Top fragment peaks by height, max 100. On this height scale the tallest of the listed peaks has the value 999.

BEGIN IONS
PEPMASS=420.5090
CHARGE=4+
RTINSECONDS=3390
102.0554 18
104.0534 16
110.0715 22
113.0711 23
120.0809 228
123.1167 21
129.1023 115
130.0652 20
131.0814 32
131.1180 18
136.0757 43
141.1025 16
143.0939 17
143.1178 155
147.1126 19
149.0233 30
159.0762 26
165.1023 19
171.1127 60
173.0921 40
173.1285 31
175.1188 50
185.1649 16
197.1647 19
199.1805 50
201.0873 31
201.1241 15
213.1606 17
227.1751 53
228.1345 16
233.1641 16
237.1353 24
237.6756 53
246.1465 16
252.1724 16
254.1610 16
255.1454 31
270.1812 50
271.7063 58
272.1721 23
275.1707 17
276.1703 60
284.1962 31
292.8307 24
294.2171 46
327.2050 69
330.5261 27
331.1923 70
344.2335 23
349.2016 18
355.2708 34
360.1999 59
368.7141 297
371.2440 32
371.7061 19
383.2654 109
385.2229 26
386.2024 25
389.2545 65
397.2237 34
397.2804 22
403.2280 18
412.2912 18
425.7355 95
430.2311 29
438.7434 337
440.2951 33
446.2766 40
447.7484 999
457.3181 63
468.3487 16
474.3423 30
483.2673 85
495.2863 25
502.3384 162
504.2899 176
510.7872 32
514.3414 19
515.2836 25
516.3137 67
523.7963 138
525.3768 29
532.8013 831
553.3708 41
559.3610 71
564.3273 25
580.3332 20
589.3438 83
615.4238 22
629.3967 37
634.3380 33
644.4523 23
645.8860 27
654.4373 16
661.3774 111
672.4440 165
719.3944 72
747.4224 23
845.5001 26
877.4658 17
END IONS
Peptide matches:
- FKILLGLGTPRPNPR [0.99]
Modified residues: none
Monoisotopic mass: 1678.0042 Da
Bonds covered: 10 of 14
Protein match: Tuberin (TSC2, P49815)
Position in protein: 15-29
Residues whose order the peaks leave open: F1-K2, G8-T9, P10-R11, P12-N13
Annotated peaks:
y1+: 175.12
y2+: 272.17
y4+: 483.27
y6++: 368.71
y6+++: 246.15
y8++: 447.75
y9++: 504.29
y10++: 532.80
y11++: 589.34
y12++: 645.89
b2+: 276.17
b3+: 389.25
b4+: 502.34
b5+: 615.42
b6+: 672.44
y2-H2O+: 254.16
y2-NH3+: 255.15
y6-NH3+: 719.39
y6-NH3++: 360.20
y8-NH3+: 877.47
y8-H2O++: 438.74
y9-H2O++: 495.29
y10-H2O++: 523.80
y11-H2O++: 580.33
b3-H2O+: 371.24
b6-H2O+: 654.44
a4+: 474.34
a6+: 644.45
GT-CO internal: 131.08
LG-CO internal: 143.12
GT internal: 159.08
LG internal: 171.11
IL-CO internal: 199.18
IL internal: 227.18
GLG internal: 228.13
LLG internal: 284.20
KIL internal: 355.27
ILLG internal: 397.28
immonium F: 120.08

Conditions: Source species: Homo sapiens. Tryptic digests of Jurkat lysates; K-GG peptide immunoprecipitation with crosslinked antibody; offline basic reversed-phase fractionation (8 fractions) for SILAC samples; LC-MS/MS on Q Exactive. Recorded for this sample: extract: K-GG peptide immunoprecipitation; dose: 15 mg protein input. The proteins were cleaved with trypsin. How were the ions fragmented? By HCD.